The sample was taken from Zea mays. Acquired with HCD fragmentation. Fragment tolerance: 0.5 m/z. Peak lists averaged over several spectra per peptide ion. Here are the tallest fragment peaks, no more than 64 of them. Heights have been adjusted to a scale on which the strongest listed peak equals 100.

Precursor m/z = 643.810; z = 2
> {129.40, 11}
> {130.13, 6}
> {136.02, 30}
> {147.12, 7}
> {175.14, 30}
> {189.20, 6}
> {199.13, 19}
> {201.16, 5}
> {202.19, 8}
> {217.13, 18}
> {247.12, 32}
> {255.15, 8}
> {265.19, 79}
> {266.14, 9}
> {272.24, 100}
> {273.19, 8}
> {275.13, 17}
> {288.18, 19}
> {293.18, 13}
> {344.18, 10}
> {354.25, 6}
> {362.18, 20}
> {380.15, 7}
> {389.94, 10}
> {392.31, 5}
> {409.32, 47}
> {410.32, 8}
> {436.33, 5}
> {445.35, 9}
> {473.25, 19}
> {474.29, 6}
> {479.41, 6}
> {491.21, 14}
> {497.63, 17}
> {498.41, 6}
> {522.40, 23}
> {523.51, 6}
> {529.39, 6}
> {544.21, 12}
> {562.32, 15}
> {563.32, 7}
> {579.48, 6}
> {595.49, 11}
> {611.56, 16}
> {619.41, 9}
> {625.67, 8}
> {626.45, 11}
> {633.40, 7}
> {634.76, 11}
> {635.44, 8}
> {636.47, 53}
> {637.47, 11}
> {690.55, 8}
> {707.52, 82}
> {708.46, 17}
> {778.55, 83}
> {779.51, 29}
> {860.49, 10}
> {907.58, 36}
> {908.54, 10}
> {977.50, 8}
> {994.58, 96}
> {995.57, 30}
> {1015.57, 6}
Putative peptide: EYSEAANIHPR
Confidence: confident, 99%
Molecular formula: C55H83N17O19
Theoretical neutral mass: 1285.6051 Da
Bonds covered: 10 of 10
Order not fixed by the main ion series: none
Peak annotations:
m/z 136.02: imm. Y
m/z 175.14: y_1
m/z 265.19: a_2
m/z 272.24: y_2
m/z 275.13: b_2-H2O
m/z 293.18: b_2
m/z 354.25: y_6^2
m/z 362.18: b_3-H2O
m/z 380.15: b_3
m/z 389.94: y_7^2
m/z 392.31: y_3-NH3
m/z 409.32: y_3
m/z 410.32: y_3 iso1
m/z 491.21: b_4-H2O
m/z 522.40: y_4
m/z 523.51: y_4 iso1
m/z 562.32: b_5-H2O
m/z 579.48: y_10^2
m/z 619.41: y_5-NH3
m/z 633.40: b_6-H2O
m/z 634.76: precursor-H2O^2
m/z 636.47: y_5
m/z 637.47: y_5 iso1
m/z 690.55: y_6-NH3
m/z 707.52: y_6
m/z 708.46: y_6 iso1
m/z 778.55: y_7
m/z 779.51: y_7 iso1
m/z 860.49: b_8-H2O
m/z 907.58: y_8
m/z 908.54: y_8 iso1
m/z 977.50: y_9-NH3
m/z 994.58: y_9
m/z 995.57: y_9 iso1
m/z 1015.57: b_9